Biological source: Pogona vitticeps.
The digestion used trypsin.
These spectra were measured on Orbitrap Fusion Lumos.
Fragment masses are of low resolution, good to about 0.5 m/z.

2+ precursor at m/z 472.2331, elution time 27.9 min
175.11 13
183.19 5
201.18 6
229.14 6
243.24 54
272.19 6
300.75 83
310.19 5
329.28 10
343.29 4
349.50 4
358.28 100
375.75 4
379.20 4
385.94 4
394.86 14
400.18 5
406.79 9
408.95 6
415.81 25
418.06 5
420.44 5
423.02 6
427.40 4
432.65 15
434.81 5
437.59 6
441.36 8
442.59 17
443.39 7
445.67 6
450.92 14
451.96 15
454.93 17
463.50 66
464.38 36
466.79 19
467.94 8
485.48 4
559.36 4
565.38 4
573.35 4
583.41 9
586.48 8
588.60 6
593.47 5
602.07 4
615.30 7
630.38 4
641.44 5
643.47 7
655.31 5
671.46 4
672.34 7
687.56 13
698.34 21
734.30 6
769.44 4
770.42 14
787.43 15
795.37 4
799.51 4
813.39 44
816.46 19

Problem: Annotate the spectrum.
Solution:
175.11: y1
343.29: y3-18
358.28: b4
463.50: precursor-18(2+)
565.38: b6-18
583.41: b6
586.48: y5
643.47: y6
769.44: b8

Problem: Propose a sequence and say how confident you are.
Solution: GDKGPQGER
Reliability: high, 99%